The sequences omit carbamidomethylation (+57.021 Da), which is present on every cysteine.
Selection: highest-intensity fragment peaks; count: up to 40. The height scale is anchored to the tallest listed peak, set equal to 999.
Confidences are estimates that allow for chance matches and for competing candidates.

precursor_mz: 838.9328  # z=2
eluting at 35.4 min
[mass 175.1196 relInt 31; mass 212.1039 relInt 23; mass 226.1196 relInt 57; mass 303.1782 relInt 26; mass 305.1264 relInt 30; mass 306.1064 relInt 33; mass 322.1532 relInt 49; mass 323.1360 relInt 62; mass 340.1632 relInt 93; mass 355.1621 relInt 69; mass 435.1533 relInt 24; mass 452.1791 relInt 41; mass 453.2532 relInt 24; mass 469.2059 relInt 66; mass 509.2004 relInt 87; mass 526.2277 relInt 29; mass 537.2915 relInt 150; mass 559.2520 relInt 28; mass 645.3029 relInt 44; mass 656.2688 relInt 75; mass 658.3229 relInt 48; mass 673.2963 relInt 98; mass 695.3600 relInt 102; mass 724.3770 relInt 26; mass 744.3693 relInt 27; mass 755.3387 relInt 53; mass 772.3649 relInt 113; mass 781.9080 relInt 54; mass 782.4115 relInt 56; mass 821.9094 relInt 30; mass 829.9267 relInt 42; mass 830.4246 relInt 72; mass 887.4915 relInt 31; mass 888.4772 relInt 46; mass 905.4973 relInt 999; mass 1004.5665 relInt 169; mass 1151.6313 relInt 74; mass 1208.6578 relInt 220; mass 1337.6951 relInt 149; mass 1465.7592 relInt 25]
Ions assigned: y1 = 175.1196, y2 = 303.1782, y4 = 537.2915, y6 = 695.3600, y8 = 905.4973, y8^2+ = 453.2532, y9 = 1004.5665, y10 = 1151.6313, y11 = 1208.6578, y12 = 1337.6951, y13 = 1465.7592, y14^2+ = 781.9080, b2 = 212.1039, b3 = 340.1632, b4 = 469.2059, b5 = 526.2277, b6 = 673.2963, b7 = 772.3649, y8-18 = 887.4915, y8-17 = 888.4772, y13-18^2+ = 724.3770, b3-18 = 322.1532, b3-17 = 323.1360, b4-17 = 452.1791, b5-17 = 509.2004, b6-17 = 656.2688, b7-17 = 755.3387, a6 = 645.3029, a7 = 744.3693, precursor-18^2+ = 829.9267, precursor-17^2+ = 830.4246, PQ internal = 226.1196, PQE internal = 355.1621, PQEGF internal = 559.2520, PQEGFV internal = 658.3229, y14^2+ M+1 = 782.4115
Proposed sequence: NPQEGFVPLGTPHQR (firm)
Modified residues: none
Elemental formula: C74H113N23O22
Precursor error: +4.8 ppm
Intensity explained: 97%
Backbone bonds with an ion: 11 of 14

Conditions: Species of origin: Homo sapiens. Proteolysis was carried out with trypsin. Dissociation method: HCD.